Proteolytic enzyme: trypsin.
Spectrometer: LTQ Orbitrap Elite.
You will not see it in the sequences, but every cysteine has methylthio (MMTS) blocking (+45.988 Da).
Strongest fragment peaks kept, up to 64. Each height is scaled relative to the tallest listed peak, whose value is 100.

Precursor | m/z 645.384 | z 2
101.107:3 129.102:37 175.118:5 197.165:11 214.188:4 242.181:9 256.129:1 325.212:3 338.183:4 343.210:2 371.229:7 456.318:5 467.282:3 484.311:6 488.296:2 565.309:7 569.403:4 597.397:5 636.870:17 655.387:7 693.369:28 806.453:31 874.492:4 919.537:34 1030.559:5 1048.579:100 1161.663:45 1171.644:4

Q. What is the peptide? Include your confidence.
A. KIELIVFWNK - high

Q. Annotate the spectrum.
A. {"y8": 1048.58, "y9": 1161.66, "y1-H2O": 129.10, "y7": 919.54, "y6": 806.45, "y5": 693.37, "precursor-NH3++": 636.87, "b3": 371.23, "b4": 484.31, "b5": 597.40, "a4": 456.32, "a2": 214.19, "a5": 569.40, "b4-NH3": 467.28, "a1": 101.11}